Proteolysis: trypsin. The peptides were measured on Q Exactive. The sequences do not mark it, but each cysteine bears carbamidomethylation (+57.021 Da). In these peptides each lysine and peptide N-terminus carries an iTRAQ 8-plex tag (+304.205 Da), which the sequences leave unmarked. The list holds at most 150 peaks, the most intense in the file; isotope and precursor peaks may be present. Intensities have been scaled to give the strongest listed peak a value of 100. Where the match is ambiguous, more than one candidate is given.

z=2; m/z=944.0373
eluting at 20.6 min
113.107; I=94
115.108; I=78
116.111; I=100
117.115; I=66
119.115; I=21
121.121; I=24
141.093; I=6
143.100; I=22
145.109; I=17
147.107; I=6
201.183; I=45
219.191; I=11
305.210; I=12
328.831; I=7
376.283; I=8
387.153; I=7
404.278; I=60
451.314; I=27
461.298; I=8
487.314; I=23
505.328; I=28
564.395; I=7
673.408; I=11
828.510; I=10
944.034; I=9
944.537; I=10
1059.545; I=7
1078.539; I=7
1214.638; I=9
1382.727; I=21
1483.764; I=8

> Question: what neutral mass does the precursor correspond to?
The value is 1886.060 Da, the product of (m/z − 1.00728) and 2.

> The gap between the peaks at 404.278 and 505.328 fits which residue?
The two peaks differ by 101.050; this matches threonine (T), residue mass 101.048.

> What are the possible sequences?
* VTPAPSSDYTLK, probability 99%

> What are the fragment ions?
116.111 reporter
113.107 reporter
115.108 reporter
117.115 reporter
404.278 b1
505.328 b2
451.314 y1
121.121 reporter
487.314 b2-18
1382.727 y10
119.115 reporter
305.210 whole tag
673.408 b4
828.510 y4
1214.638 y8
1483.764 y11
376.283 a1
1059.545 b8
564.395 y2